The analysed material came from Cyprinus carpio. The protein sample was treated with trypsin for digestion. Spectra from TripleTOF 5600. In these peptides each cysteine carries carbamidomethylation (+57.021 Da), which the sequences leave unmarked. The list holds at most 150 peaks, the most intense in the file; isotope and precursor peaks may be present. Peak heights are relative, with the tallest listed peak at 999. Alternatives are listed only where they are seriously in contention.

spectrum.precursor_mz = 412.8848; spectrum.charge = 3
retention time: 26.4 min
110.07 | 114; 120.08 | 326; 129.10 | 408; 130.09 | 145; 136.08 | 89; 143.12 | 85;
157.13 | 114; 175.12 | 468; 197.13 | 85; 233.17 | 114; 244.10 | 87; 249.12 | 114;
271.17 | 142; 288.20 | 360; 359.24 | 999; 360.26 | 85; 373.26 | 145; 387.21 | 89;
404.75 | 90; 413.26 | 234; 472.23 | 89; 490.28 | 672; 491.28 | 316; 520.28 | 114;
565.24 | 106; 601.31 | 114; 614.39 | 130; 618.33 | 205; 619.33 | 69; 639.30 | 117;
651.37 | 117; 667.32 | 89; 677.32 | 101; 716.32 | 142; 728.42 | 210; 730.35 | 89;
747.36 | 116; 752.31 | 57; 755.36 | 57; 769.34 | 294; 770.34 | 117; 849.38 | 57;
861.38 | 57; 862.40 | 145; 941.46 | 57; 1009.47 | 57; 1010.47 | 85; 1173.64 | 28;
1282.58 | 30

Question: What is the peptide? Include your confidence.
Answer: VKFENEMAIR [98%]

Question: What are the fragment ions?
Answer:
| m/z | ion |
|---|---|
| 175.12 | y1 |
| 288.20 | y2 |
| 359.24 | y3 |
| 490.28 | y4 |
| 619.33 | y5 |
| 862.40 | y7 |
| 1009.47 | y8 |
| 618.33 | b5 |
| 747.36 | b6 |
| 271.17 | y2-17 |
| 601.31 | y5-18 |
| 716.32 | y6-17 |
| 730.35 | b6-17 |
| 861.38 | b7-17 |
| 120.08 | immonium F |

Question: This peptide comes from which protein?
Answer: Keratin, type I cytoskeletal 18-like (LOC109069176, A0A8C1K1X2), residues 221 to 230 (other genes whose proteins hold it: 3).

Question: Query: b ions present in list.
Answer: b5 and b6.